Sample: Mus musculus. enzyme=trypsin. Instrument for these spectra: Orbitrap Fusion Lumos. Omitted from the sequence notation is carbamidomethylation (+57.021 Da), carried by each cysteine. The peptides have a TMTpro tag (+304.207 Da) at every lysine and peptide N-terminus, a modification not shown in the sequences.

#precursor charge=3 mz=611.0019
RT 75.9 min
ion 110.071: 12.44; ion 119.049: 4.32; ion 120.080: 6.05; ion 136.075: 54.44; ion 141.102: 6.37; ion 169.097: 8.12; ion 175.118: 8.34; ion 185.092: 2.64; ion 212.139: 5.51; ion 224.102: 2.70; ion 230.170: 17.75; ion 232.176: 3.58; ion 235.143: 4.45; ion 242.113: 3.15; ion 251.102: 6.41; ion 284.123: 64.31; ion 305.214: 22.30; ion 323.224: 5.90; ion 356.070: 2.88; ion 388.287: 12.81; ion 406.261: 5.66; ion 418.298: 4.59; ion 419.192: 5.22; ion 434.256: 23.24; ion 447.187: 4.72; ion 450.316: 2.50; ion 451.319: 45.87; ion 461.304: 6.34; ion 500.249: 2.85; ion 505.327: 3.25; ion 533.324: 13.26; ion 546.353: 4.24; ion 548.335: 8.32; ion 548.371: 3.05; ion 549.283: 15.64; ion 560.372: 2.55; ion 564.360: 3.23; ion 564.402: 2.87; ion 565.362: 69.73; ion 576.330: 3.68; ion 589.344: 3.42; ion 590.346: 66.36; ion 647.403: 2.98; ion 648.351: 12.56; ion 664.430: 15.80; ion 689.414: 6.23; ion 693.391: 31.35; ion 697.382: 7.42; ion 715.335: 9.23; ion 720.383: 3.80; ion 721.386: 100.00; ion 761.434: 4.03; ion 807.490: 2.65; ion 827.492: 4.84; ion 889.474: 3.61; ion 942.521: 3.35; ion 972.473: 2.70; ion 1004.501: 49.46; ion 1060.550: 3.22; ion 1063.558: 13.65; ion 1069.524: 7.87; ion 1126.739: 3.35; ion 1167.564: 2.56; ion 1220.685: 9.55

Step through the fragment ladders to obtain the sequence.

Precursor m/z 611.0019 at 3+ works out to 1829.984 Da neutral mass.

In the y series, reading runs from the C-terminus and begins at water plus a proton (19.018):
y1 451.319: +432.301 = K(+304.21)
y2 565.362: +114.043 = N
y3 664.430: +99.068 = V
y4 827.492: +163.062 = Y
y5 942.521: +115.029 = D
Step from the final y ion to the whole peptide (MH+): 888.47 = a gap of unknown composition

Series: b; read from: N-terminus; start: a proton (1.007):
b1 434.256: +433.249 = E with the terminal +304.21
b2 533.324: +99.068 = V
b3 590.346: +57.022 = G
b4 721.386: +131.040 = M
b6 889.474: +168.088 = a gap consistent with A + P
b7 1004.501: +115.027 = D
b8 1167.564: +163.063 = Y
The last b ion falls 645.42 short of MH+ minus water, which corresponds to a gap of unknown composition

Partial sequence: EVGM<gap 168.088>DYVNK.

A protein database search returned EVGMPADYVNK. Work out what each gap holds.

168.088 Da is PA, whose residues add up to 168.090.
Calculated mass 1829.984 Da; observed 1829.984 Da.

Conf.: 99%
Peaks accounted for: y1 at 451.319 | y2 at 565.362 | y3 at 664.430 | y4 at 827.492 | y5 at 942.521 | b1 at 434.256 | b2 at 533.324 | b3 at 590.346 | b4 at 721.386 | b6 at 889.474 | b7 at 1004.501 | b8 at 1167.564 | y2-NH3 at 548.335 | y3-NH3 at 647.403 | a1 at 406.261 | a2 at 505.327 | a4 at 693.391 | PA-CO internal at 141.102 | PA internal at 169.097 | PAD internal at 284.123 | PADY internal at 447.187 | imm Y at 136.075 | intact tag at 305.214